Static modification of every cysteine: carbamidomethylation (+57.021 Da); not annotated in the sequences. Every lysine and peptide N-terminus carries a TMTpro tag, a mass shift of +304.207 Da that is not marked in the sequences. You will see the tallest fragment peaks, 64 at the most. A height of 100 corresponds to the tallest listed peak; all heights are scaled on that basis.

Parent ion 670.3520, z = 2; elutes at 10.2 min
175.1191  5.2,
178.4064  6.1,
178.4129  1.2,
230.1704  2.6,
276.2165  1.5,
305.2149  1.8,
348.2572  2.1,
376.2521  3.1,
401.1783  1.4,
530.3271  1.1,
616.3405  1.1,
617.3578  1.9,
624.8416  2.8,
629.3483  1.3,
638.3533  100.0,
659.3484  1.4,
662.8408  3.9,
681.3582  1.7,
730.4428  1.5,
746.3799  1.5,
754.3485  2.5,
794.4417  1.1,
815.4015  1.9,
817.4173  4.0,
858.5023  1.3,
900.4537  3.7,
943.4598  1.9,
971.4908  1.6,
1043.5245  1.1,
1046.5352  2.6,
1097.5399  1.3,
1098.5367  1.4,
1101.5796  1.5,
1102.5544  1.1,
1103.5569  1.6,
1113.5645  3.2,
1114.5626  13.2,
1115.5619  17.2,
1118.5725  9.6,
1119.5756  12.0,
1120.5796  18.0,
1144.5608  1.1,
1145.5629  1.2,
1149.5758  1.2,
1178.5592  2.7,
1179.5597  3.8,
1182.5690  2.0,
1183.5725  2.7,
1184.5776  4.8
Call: AM[Oxidation]ASLQNER
Certainty: good
PTMs: oxidation on M2
Precursor mass error: +0.6 ppm
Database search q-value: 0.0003
Organism: Homo sapiens
Residues the ladder does not order: Q6-E8
Assignments: y1 175.1191 | cleaved tag 305.2149 | a1 348.2572 | b1 376.2521 | y3-17 401.1783 | b3-64 530.3271 | b4-64 617.3578 | prec-64^2+ 638.3533 | y5 659.3484 | b4 681.3582 | b5-64 730.4428 | y6 746.3799 | b5 794.4417 | y7 817.4173 | b6-64 858.5023 | y8-64 900.4537

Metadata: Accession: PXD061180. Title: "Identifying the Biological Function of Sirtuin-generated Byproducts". Taxon: Homo sapiens. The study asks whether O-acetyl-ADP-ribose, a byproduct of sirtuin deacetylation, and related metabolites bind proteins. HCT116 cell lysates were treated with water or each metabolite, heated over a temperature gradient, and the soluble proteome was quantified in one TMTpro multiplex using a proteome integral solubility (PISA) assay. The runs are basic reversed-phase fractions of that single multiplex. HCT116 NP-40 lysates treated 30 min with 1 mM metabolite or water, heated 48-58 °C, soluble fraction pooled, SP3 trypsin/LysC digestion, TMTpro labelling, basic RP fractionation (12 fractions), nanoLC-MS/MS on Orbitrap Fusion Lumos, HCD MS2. The sample: strain: HCT116; material: cell lysate; extract: soluble fraction after 48-58 °C heat gradient; multiplexed treatments: water control, O-acetyl-ADP-ribose, ADP-ribose, nicotinamide, NAD, AMP (1 mM each). Cleaved with trypsin. Acquisition details: instrument Orbitrap Fusion Lumos, fragmentation HCD.